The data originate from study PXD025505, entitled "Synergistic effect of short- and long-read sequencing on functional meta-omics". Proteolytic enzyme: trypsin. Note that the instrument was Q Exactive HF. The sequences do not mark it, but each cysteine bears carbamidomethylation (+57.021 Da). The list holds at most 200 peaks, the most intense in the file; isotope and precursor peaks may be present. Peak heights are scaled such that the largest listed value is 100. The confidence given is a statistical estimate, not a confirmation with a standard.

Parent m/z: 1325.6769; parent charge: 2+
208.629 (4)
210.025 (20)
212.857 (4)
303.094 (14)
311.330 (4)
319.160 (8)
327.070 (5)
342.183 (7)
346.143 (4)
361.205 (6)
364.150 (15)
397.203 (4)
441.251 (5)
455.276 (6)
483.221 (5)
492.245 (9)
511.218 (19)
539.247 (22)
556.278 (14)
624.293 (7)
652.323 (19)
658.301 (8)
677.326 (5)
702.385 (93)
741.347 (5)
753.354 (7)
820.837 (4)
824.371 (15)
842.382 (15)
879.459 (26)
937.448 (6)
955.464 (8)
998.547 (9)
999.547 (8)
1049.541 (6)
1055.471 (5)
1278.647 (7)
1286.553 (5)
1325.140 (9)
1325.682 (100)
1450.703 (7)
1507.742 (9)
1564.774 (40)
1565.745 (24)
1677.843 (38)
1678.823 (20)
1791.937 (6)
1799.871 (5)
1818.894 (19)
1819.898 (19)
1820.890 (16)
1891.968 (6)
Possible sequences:
#1 ALADTDATTIIGGGDSAAAVNILGYGDK (fairly confident)
Molecular formula: C113H184N30O43
Monoisotopic mass: 2649.3134 Da
Mass error: +9.8 ppm
Bond coverage: 12 of 27
Interpreted peaks: 319.160 y3+ | 539.247 y5+ | 652.323 y6+ | 658.301 b7+ | 741.347 b8-H2O+ | 842.382 b9-H2O+ | 879.459 y8+ | 955.464 b10-H2O+ | 1049.541 y10+ | 1278.647 y13+ | 1450.703 y15+ | 1507.742 y16+ | 1564.774 y17+ | 1677.843 y18+ | 1891.968 y20+